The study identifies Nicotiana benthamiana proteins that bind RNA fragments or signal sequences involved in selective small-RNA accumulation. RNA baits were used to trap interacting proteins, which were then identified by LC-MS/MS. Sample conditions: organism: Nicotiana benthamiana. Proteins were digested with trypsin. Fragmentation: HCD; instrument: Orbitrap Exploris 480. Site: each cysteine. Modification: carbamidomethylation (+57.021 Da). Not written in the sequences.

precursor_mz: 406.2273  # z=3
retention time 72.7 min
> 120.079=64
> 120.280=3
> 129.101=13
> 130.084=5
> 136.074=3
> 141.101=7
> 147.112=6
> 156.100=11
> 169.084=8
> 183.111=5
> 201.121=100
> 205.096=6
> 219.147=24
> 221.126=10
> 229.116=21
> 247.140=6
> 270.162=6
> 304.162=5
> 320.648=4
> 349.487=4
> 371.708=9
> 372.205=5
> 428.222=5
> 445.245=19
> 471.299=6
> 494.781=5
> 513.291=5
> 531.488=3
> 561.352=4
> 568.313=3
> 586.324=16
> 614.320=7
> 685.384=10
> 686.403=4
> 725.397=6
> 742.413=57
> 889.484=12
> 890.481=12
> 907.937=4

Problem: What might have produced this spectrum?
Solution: {"DIVFGVDRPAK": "near certain, 99%"}

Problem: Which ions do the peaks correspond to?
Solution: imm. F at 120.079, y1-H2O at 129.101, y1-NH3 at 130.084, y1 at 147.112, a2 at 201.121, int(FG) at 205.096, int(VF-CO) at 219.147, b2 at 229.116, int(VF) at 247.140, int(VFG) at 304.162, y7++ at 371.708, int(GVDR) at 428.222, y8++ at 445.245, y4 at 471.299, y9++ at 494.781, y5-H2O at 568.313, y5 at 586.324, y6 at 685.384, y7-NH3 at 725.397, y7 at 742.413, y8 at 889.484, y8 M+1 at 890.481